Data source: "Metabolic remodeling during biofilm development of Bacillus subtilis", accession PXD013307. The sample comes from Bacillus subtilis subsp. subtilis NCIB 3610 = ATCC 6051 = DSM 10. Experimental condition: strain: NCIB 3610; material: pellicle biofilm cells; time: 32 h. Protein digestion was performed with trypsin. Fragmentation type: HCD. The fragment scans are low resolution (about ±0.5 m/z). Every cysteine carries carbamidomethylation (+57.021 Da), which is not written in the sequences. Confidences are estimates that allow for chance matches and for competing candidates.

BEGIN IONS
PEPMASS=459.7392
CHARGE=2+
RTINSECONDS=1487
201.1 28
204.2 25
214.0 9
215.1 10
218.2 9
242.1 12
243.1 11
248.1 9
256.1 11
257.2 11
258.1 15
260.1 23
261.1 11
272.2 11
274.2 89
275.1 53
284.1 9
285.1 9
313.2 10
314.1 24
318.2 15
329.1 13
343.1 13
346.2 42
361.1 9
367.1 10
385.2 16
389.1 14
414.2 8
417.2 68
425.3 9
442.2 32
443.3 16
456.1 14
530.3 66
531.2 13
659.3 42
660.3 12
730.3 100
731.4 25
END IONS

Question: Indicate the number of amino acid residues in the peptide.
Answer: 10 residues.

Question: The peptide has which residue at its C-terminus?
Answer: The residue is lysine (K).

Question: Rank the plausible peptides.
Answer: GMAEIAAAGK (secure, 99%)

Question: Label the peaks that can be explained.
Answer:
y8	730.3
y5	417.2
y6	530.3
y7	659.3
y4	346.2
y8 isotope	731.4
y2	204.2
b3	260.1
y3-NH3	258.1
b4	389.1
y6 isotope	531.2
y4-NH3	329.1
y7 isotope	660.3
b3-H2O	242.1
y3-H2O	257.2
a4	361.1

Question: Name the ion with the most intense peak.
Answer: Peak m/z 730.3 -> y8: the last 8 residues (AEIAAAGK), charge 1+.

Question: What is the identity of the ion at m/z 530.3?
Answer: It is y6 at m/z 530.3: the last 6 residues (IAAAGK), charge 1+.

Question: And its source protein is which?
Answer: Allantoinase (allB, O32137), residues 169 to 178.